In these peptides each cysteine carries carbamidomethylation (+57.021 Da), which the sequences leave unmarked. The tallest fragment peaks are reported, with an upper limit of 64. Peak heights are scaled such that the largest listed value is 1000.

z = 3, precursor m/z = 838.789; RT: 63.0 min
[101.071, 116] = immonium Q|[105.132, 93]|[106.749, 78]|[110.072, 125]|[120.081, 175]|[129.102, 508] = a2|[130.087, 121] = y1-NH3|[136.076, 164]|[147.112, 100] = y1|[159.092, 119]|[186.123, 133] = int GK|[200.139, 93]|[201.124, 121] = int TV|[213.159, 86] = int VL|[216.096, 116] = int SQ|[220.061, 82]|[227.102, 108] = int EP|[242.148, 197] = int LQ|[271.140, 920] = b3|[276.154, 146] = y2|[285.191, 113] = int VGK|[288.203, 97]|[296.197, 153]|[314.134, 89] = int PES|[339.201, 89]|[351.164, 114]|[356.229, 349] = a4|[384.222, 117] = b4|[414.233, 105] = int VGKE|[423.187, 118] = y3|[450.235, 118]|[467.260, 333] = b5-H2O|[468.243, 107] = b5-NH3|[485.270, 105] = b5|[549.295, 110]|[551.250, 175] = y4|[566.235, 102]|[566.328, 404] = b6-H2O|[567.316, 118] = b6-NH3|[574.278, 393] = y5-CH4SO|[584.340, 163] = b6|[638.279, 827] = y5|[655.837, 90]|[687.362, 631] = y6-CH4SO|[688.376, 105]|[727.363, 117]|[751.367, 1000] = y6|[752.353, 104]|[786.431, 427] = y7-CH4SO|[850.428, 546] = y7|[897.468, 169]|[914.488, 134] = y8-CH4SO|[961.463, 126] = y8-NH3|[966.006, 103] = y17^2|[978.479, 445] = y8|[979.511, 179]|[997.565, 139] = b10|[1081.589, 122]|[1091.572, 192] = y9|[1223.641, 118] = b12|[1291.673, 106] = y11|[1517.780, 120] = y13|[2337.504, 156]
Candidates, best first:
1. VGNLTVVGKEPESILQVLSQM[+15.9949]EK | near certain, 99%
Modified residues: oxidation on M21 | Formula: C109H188N28O37S | Explained intensity: 79% | Cleavages seen: 15 of 22 | Neutral mass: 2513.345 Da | Residues whose order the peaks leave open: V1-N3, V7-E10, P11-E12, S13-I14

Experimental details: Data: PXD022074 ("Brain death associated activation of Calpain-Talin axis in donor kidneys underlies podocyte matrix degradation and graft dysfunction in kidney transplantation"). The biological material was derived from Homo sapiens. Digestion: trypsin. Instrument used: Q Exactive HF.